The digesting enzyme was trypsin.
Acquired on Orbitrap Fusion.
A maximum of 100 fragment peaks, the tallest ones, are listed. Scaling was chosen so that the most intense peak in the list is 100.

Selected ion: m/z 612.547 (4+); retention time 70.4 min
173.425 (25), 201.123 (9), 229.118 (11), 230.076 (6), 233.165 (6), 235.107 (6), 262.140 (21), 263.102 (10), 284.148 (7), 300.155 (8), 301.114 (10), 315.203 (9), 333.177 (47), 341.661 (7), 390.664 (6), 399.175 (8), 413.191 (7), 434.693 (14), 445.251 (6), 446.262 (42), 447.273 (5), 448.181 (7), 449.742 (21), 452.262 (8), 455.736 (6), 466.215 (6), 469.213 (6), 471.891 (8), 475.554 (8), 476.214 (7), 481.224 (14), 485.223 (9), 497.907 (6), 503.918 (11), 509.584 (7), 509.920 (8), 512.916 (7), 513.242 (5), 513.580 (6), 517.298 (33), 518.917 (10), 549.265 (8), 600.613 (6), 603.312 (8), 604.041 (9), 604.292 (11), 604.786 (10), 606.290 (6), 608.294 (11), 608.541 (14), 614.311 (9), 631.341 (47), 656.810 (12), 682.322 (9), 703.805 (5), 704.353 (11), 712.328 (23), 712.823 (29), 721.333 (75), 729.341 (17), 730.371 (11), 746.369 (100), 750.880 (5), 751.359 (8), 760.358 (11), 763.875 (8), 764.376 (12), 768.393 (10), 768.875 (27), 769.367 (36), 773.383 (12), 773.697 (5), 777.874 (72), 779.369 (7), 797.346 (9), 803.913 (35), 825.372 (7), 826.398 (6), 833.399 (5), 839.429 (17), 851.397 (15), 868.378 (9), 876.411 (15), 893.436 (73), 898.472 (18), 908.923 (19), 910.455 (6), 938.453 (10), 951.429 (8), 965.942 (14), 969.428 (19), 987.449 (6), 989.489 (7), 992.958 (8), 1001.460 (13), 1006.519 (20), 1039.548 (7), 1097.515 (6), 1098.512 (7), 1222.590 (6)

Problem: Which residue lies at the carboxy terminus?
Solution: Lysine, written K.

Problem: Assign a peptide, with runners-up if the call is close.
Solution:
* KVSHDDDATKQSELFDNAIADK (0.99)

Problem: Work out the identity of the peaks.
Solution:
262.140	y2
333.177	y3
446.262	y4
517.298	y5
631.341	y6
746.369	y7
893.436	y8
1006.519	y9
1222.590	y11
773.697	y21(3+)
315.203	b3
452.262	b4
284.148	b5(2+)
682.322	b6
341.661	b6(2+)
797.346	b7
399.175	b7(2+)
868.378	b8
434.693	b8(2+)
969.428	b9
1097.515	b10
549.265	b10(2+)
656.810	b12(2+)
721.333	b13(2+)
481.224	b13(3+)
777.874	b14(2+)
518.917	b14(3+)
908.923	b16(2+)
606.290	b16(3+)
965.942	b17(2+)
1001.460	b18(2+)
614.311	y6-NH3
876.411	y8-NH3
989.489	y9-NH3
390.664	b7-NH3(2+)
476.214	b9-H2O(2+)
604.292	b11-H2O(2+)
604.786	b11-NH3(2+)
712.328	b13-H2O(2+)
712.823	b13-NH3(2+)
768.875	b14-H2O(2+)
769.367	b14-NH3(2+)
608.294	p-NH3(4+)
230.076	internal-DN
235.107	internal-FD-CO
263.102	internal-FD
300.155	internal-IAD
301.114	internal-DNA
448.181	internal-FDNA
608.541	p-NH3(4+)+i
1098.512	b10+i

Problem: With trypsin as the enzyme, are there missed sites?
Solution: It contains 2, located after K1 and K10.

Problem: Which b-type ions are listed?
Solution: b3, b4, b5, b6, b7, b8, b9, b10, b12, b13, b14, b16, b17 and b18.